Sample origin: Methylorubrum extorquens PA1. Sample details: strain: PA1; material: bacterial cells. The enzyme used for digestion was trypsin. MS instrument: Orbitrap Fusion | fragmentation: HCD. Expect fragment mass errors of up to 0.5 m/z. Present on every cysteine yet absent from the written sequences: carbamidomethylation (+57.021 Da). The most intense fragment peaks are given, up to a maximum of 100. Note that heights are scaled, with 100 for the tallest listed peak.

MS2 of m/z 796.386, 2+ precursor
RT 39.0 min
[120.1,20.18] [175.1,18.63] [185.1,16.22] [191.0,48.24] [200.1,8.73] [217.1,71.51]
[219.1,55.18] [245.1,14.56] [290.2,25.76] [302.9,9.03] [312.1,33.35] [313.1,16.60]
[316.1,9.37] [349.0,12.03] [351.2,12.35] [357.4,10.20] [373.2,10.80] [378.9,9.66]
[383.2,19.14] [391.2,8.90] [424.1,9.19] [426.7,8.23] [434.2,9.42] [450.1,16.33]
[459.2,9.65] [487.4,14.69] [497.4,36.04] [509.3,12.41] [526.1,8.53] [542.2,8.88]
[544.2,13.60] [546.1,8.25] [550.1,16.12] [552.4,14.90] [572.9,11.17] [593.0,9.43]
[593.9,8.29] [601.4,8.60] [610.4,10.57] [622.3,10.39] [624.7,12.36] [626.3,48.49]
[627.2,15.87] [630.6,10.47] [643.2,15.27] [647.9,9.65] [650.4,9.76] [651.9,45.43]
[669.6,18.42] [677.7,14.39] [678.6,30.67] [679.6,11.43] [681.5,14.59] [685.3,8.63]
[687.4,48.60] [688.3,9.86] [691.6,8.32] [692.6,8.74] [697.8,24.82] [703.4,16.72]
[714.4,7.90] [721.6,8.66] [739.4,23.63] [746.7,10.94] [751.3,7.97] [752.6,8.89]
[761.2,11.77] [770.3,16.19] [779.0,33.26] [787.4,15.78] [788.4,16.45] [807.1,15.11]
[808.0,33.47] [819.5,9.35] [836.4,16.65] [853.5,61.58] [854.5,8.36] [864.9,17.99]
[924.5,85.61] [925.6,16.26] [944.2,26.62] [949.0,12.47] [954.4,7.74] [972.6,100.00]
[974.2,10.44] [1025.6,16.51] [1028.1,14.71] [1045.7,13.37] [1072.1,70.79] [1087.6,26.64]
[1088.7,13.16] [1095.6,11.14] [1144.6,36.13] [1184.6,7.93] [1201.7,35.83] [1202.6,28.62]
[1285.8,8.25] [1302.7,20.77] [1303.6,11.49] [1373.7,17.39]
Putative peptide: AFATGGYANLENAHR (prob. 0.99)
Mods: none | Formula: C69H102N22O22 | Share of listed intensity explained: 47% | Bond coverage: 13 of 14 | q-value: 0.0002 | Measured neutral mass: 1590.757 Da
Peak identities: 175.1 = y1; 312.1 = y2; 383.2 = y3; 497.4 = y4; 626.3 = y5; 853.5 = y7; 924.5 = y8; 1087.6 = y9; 1144.6 = y10; 572.9 = y10++; 1201.7 = y11; 601.4 = y11++; 1302.7 = y12; 651.9 = y12++; 1373.7 = y13; 687.4 = y13++; 761.2 = y14++; 219.1 = b2; 290.2 = b3; 391.2 = b4; 1095.6 = b11; 1184.6 = y11-NH3; 373.2 = b4-H2O; 487.4 = b6-H2O; 650.4 = b7-H2O; 836.4 = b9-NH3; 191.0 = a2; 739.4 = y6 or b8; 787.4 = precursor-H2O++; 120.1 = Imm-F; 627.2 = y5 iso1; 854.5 = y7 iso1; 925.6 = y8 iso1; 1088.7 = y9 iso1; 1202.6 = y11 iso1; 1303.6 = y12 iso1